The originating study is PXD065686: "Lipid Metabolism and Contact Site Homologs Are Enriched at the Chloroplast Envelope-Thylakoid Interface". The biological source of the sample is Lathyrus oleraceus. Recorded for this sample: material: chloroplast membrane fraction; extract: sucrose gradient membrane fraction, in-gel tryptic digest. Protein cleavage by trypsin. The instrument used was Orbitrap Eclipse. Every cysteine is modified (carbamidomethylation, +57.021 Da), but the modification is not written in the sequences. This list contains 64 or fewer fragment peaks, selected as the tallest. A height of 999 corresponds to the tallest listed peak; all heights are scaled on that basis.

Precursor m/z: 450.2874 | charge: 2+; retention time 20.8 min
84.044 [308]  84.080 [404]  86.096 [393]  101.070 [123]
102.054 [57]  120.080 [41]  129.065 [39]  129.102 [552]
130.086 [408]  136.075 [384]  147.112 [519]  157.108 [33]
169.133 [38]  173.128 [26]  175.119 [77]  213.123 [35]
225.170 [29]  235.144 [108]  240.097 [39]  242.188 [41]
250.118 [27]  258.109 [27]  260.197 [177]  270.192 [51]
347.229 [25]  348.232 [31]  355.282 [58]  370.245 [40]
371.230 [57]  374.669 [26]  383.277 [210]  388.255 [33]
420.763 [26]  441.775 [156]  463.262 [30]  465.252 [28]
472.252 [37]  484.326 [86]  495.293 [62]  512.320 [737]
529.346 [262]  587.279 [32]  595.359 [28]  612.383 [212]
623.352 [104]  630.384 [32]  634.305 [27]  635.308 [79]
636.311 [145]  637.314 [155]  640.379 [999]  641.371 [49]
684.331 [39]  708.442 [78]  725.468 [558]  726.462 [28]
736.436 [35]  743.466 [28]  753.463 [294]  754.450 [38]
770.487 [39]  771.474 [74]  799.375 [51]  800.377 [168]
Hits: {"RLIEQLK": "very high"}
Formula: C40H74N12O11
Precursor mass error: +0.3 ppm
Explained intensity: 74%
Cleavages seen: 6 of 6
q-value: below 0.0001
Annotated peaks: 147.112 (y1), 260.197 (y2), 388.255 (y3), 630.384 (y5), 743.466 (y6), 270.192 (b2), 383.277 (b3), 512.320 (b4), 640.379 (b5), 753.463 (b6), 129.102 (y1-H2O), 130.086 (y1-NH3), 242.188 (y2-H2O), 370.245 (y3-H2O), 371.230 (y3-NH3), 495.293 (b4-NH3), 623.352 (b5-NH3), 736.436 (b6-NH3), 355.282 (a3), 484.326 (a4), 612.383 (a5), 725.468 (a6), 441.775 (precursor-NH3^2+), 240.097 (internal-EQ-H2O), 258.109 (internal-EQ), 84.044 (immonium E-H2O), 84.080 (immonium K-NH3), 86.096 (immonium L/I), 101.070 (immonium Q), 102.054 (immonium E)